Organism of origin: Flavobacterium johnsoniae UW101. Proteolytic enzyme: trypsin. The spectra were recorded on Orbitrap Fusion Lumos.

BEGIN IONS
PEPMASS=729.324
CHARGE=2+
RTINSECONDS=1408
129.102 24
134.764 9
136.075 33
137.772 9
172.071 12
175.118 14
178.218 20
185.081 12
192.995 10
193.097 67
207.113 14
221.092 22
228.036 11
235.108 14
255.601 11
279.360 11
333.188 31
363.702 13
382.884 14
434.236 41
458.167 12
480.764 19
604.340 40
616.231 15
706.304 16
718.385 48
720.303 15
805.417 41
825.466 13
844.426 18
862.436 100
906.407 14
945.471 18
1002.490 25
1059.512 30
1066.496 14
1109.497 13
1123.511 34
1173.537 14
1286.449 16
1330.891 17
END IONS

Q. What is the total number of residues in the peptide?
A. 15 residues in total.

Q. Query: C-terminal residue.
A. The residue is arginine (R).

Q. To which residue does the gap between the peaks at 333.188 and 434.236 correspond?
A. Difference 101.048, in line with threonine (T) (residue mass 101.048).

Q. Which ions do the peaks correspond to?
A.
- y1, 175.118
- y3, 333.188
- y4, 434.236
- y6, 604.340
- y7, 718.385
- y8, 805.417
- y9, 862.436
- y11, 1066.496
- y12, 1123.511
- b2, 221.092
- y9-H2O, 844.426
- y10-CH4SO, 945.471
- y11-CH4SO, 1002.490
- y12-CH4SO, 1059.512
- a2, 193.097
- int. NG, 172.071
- Imm-Y, 136.075

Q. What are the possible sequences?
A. GYNGGM[Oxidation]GSNGLTSAR (99%)

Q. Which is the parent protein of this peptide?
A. Phosphoribosylformylglycinamidine cyclo-ligase (Fjoh_2353, A5FHD4), residues 201 to 215.

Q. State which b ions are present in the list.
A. b2.